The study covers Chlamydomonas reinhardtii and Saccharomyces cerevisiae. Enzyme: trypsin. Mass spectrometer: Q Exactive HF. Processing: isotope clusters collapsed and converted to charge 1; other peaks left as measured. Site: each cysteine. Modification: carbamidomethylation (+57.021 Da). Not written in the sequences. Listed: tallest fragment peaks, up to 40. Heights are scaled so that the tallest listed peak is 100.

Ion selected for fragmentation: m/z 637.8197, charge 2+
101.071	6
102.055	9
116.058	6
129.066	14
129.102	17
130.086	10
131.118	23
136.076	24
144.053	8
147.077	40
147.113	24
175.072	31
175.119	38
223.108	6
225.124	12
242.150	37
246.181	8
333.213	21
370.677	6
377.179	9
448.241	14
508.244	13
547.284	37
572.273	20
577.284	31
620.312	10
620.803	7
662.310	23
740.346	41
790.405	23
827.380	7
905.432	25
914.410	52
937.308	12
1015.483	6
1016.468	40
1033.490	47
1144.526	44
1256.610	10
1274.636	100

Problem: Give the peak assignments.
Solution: 175.119 -> y(1)+; 377.179 -> y(3)+; 547.284 -> y(5)+; 662.310 -> y(6)+; 790.405 -> y(7)+; 905.432 -> y(8)+; 1033.490 -> y(9)+; 242.150 -> b(2)+; 1015.483 -> y(9)-H2O+; 1016.468 -> y(9)-NH3+; 508.244 -> y(9)-H2O++; 1144.526 -> y(10)-NH3+; 572.273 -> y(10)-H2O++; 225.124 -> b(2)-NH3+; 1274.636 -> precursor+; 101.071 -> imm(Q)

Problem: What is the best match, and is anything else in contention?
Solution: LQQDKDGLSDR, 0.99

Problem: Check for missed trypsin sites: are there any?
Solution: 1, C-terminal to K5.

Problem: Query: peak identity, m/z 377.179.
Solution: m/z 377.179 is y(3)+: the last 3 residues (SDR), charge 1+.